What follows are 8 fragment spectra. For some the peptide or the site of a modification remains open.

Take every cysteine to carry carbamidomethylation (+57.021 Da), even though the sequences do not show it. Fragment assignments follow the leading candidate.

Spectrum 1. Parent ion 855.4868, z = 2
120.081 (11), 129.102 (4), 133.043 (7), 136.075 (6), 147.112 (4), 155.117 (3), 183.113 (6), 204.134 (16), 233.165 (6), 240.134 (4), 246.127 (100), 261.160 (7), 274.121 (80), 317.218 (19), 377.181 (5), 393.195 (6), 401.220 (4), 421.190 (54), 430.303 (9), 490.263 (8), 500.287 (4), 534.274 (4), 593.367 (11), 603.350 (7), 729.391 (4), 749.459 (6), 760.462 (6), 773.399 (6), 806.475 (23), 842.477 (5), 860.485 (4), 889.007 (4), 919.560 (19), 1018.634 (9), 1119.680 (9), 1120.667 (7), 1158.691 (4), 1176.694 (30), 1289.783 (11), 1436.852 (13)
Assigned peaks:
y1+ +K: 147.11
y2+ +G: 204.13
y3+ +L: 317.22
y4+ +I: 430.30
y5+ +Y: 593.37
y7+ +GV: 749.46
y8+ +G: 806.48
y9+ +L: 919.56
y10+ +V: 1018.63
y11+ +T: 1119.68
y12+ +G: 1176.69
y13+ +L: 1289.78
y14+ +F: 1436.85
b2+ +CI: 274.12
b3+ +F: 421.19
b4+ +L: 534.27
y1-H2O+: 129.10
y12-H2O+: 1158.69
b7-H2O+: 773.40
a1+: 133.04
a2+: 246.13
a3+: 393.20
internal IF-CO: 233.17
internal IF: 261.16
internal GGVY: 377.18
F immonium: 120.08
Y immonium: 136.08
y11+ isotope: 1120.67
Match: CIFLGTVLGGVYILGK (0.99)
Explained intensity: 89%
Bonds covered: 13 of 15
Precursor neutral mass: 1708.959 Da

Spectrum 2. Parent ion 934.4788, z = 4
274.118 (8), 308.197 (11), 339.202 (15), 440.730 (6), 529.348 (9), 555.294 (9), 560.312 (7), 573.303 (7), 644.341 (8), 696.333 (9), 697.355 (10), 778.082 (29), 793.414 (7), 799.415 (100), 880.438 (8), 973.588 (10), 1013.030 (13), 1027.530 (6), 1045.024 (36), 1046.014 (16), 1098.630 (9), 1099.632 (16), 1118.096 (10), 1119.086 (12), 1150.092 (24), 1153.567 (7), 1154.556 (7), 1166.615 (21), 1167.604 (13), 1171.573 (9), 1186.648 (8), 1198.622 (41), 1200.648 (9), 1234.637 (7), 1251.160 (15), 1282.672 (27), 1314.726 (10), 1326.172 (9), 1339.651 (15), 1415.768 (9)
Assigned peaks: no ion series assigned
Match: no reliable match
Precursor neutral mass: 3733.886 Da

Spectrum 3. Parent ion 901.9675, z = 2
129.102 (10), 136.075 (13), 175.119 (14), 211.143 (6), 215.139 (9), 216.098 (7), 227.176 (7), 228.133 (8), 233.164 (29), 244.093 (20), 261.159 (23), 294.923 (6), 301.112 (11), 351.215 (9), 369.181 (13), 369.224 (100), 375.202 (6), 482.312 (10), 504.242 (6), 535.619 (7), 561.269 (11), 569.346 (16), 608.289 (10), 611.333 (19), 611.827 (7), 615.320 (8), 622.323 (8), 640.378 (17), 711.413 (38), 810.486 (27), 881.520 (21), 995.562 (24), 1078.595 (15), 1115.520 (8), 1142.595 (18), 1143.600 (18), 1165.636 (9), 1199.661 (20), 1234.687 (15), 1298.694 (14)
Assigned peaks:
y1+ +R: 175.12
y3+ +PP: 369.22
y4+ +L: 482.31
y5+ +S: 569.35
y6+ +A: 640.38
y7+ +A: 711.41
y8+ +V: 810.49
y9+ +A: 881.52
y10+ +N: 995.56
y11+ +M[+15.9949]: 1142.60
y13+ +GV: 1298.69
b2+ +FL: 261.16
b3+ +N: 375.20
b4+ +E: 504.24
b5+ +G: 561.27
y3-H2O+: 351.22
y11-CH4SO+: 1078.60
y13-CH4SO+: 1234.69
a2+: 233.16
internal LP: 211.14
internal NE-CO: 216.10
internal LN: 228.13
internal NE: 244.09
internal NEG: 301.11
y11+ isotope: 1143.60
Match: FLNEGVM[+15.9949]NAVAASLPPR as its M+1 isotope (0.99)
Explained intensity: 76%
Bonds covered: 14 of 16
Precursor neutral mass: 1801.920 Da (M+1 peak)

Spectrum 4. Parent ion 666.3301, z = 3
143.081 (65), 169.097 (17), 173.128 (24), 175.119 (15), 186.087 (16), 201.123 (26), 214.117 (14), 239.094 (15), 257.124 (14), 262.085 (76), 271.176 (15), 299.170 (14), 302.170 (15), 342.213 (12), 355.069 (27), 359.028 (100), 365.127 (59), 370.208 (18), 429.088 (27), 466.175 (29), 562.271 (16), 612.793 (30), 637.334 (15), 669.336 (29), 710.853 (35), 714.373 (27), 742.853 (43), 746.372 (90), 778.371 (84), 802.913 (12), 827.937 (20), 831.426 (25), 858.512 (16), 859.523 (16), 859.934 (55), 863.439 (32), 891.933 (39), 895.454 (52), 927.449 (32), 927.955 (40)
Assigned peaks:
y1+ +R: 175.12
y9++: 562.27
y10++ +T: 612.79
y11++ +L: 669.34
y12++ +M[+15.9949]: 742.85
y13++ +A: 778.37
y16++ +GGL: 891.93
y17++ +A: 927.45
b2+ +AA: 143.08
b3+ +A: 214.12
y11-CH4SO++: 637.33
y12-CH4SO++: 710.85
y13-CH4SO++: 746.37
y16-CH4SO++: 859.93
y17-CH4SO++: 895.45
internal AGG: 186.09
internal AAGG: 257.12
internal AGGL: 299.17
internal LTS: 302.17
y17++ isotope: 927.96
Match: AAAGGLAM[+15.9949]LTSM[+15.9949]RPTLCSR as its M+1 isotope (0.99)
Explained intensity: 54%
Bonds covered: 8 of 18
Precursor neutral mass: 1995.968 Da (M+1 peak)

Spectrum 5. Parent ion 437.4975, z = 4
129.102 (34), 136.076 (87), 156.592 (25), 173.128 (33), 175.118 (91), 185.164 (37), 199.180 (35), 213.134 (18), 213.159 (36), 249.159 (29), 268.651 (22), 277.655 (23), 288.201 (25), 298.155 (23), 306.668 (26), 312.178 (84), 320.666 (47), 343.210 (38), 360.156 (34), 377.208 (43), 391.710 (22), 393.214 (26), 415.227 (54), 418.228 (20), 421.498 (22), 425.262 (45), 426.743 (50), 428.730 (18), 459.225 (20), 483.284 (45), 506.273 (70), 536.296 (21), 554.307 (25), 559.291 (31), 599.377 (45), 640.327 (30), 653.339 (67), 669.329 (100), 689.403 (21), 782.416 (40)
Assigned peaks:
y1+ +R: 175.12
y2+ +H: 312.18
y2++: 156.59
y3+ +L: 425.26
y3++: 213.13
y4+ +E: 554.31
y4++: 277.66
y5+ +D: 669.33
y6+ +I: 782.42
y6++: 391.71
b5+: 640.33
b5++: 320.67
b6++ +L: 377.21
b7++ +V: 426.74
b8++ +L: 483.28
y4-H2O+: 536.30
y4-H2O++: 268.65
b6-CH4SO+: 689.40
b7-NH3++: 418.23
b11-NH3++: 653.34
prec-CH4SO++++: 421.50
internal LV-CO: 185.16
internal LV: 213.16
Match: KM[+15.9949]NLHLVLIDELHR (0.99)
Explained intensity: 60%
Bonds covered: 9 of 13
Precursor neutral mass: 1745.961 Da

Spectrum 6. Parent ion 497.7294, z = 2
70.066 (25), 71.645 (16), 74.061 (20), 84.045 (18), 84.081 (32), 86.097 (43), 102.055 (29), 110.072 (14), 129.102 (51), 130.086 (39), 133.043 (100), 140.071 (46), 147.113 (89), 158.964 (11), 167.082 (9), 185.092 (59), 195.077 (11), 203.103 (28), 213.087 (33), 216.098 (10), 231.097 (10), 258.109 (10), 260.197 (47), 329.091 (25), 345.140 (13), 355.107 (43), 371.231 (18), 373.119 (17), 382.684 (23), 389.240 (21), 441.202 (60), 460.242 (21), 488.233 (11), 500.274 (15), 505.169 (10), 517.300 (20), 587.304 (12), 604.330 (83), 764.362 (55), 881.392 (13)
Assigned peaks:
y1+ +K: 147.11
y2+ +L: 260.20
y3+ +E: 389.24
y4+ +Q: 517.30
y5+ +S: 604.33
y6+ +C: 764.36
y6++: 382.68
b2+ +ET: 231.10
y1-H2O+: 129.10
y1-NH3+: 130.09
y3-H2O+: 371.23
y4-NH3+: 500.27
y5-NH3+: 587.30
b2-H2O+: 213.09
b3-H2O+: 373.12
a1+: 102.06
a2+: 203.10
internal SQ: 216.10
internal QE: 258.11
internal SQE: 345.14
internal CSQE: 505.17
T immonium: 74.06
E-H2O immonium: 84.05
K-NH3 immonium: 84.08
L/I immonium: 86.10
C(cam) immonium: 133.04
Match: ETCSQELK (0.99)
Explained intensity: 70%
Bonds covered: 6 of 7
Precursor neutral mass: 993.444 Da

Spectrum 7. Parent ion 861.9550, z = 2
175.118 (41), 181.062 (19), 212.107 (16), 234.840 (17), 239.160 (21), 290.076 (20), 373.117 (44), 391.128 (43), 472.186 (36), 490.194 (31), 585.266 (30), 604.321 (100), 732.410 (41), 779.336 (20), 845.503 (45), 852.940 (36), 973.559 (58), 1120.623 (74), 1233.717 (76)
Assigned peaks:
y1+ +R: 175.12
y5+: 604.32
y6+ +K: 732.41
y7+ +I: 845.50
y8+ +Q: 973.56
y9+ +F: 1120.62
y10+ +L: 1233.72
b2+ +EC: 290.08
b3+ +T: 391.13
b4+ +V: 490.19
b3-H2O+: 373.12
b4-H2O+: 472.19
b5-H2O+: 585.27
prec-H2O++: 852.94
Match: ECTVLFQIKPQGFR (0.99)
Explained intensity: 88%
Bonds covered: 9 of 13
Precursor neutral mass: 1721.895 Da

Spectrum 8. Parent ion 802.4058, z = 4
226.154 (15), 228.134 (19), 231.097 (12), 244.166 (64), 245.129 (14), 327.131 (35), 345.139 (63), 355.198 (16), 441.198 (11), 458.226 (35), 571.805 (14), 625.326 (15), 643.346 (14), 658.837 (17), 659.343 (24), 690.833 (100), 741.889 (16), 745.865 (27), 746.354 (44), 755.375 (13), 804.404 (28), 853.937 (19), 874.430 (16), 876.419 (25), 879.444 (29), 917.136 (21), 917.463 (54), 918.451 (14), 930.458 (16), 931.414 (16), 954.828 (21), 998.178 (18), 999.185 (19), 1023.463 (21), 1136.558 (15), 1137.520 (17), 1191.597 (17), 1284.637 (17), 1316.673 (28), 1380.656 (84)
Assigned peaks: no ion series assigned
Match: no reliable match
Precursor neutral mass: 3205.594 Da

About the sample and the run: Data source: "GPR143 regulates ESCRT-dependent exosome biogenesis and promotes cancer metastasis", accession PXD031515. In terms of species, the sample is from Homo sapiens. Instrument of acquisition: Q Exactive.